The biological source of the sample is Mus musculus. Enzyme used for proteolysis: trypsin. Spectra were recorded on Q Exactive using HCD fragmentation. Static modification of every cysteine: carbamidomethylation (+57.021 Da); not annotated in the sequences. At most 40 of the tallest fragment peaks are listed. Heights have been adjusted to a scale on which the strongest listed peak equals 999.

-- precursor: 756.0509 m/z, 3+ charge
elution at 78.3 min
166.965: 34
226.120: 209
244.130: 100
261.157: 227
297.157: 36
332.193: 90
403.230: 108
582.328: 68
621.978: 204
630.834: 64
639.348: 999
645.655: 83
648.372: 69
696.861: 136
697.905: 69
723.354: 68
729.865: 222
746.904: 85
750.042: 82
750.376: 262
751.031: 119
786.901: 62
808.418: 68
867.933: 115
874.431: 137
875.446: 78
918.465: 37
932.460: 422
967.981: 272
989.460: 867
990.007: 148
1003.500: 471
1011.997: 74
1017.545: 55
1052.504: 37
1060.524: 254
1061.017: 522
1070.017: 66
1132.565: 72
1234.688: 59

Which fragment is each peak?
639.348: y11++
989.460: b8
1061.017: b18++ isotope
1003.500: b17++
932.460: b15++
967.981: b16++
750.376: parent-NH3+++
1060.524: b18++
261.157: y2
729.865: b12++
874.431: b7
696.861: y12++
867.933: b14++
403.230: y4
244.130: y2-NH3
332.193: y3
750.042: parent-H2O+++
1011.997: y17++
808.418: y7
630.834: y11-NH3++

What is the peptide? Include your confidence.
SRHHLQDDVRVDLYEAANK - 99%

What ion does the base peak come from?
m/z 639.348 represents y11++, namely the last 11 residues (VRVDLYEAANK), charge 2+.

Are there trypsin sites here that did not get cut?
The chain stayed uncut after R2 and R10, which makes 2.

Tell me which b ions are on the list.
b7, b8, b12, b14, b15, b16, b17 and b18.

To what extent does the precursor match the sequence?
Theory gives m/z 756.0490; the error is then +2.6 ppm.